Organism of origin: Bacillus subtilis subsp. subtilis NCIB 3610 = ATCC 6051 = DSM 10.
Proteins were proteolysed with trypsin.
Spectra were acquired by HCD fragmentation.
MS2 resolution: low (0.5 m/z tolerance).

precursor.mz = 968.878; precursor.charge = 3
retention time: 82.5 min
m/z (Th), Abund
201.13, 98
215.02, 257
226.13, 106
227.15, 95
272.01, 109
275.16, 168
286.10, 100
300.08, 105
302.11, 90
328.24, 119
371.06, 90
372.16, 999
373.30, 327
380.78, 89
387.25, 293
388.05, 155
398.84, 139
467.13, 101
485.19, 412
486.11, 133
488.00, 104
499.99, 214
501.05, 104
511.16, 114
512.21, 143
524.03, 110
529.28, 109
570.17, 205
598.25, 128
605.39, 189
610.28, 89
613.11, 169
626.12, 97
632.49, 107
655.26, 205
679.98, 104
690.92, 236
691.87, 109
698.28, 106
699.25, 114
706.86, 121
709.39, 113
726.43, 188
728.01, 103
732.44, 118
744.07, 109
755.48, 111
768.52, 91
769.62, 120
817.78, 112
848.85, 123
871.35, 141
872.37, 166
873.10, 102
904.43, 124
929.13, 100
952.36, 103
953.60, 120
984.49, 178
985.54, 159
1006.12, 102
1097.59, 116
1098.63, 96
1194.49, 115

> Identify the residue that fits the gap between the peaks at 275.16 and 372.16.
The interval measures 97.00 and matches proline (P), residue mass 97.05.

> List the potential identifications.
TLISNPVNIADAVAEADLLICAVLIPGAK
Estimated probability: 0.99

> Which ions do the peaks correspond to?
215.02 is b2, 275.16 is y3, 300.08 is a3, 328.24 is b3, 372.16 is y4, 373.30 is y4 isotope, 485.19 is y5, 486.11 is y5 isotope, 511.16 is b5-18, 512.21 is b5-17 or b10^2, 529.28 is b5, 598.25 is y6, 768.52 is y8, 848.85 is y17^2, 871.35 is y9, 904.43 is b18^2, 984.49 is y10, 1097.59 is y11, 1098.63 is y11 isotope

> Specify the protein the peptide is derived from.
Alanine dehydrogenase (ald, Q08352), residues 215 to 243.

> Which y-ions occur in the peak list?
y3, y4, y5, y6, y8, y9, y10, y11 and y17.

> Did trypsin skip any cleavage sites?
Count: 0.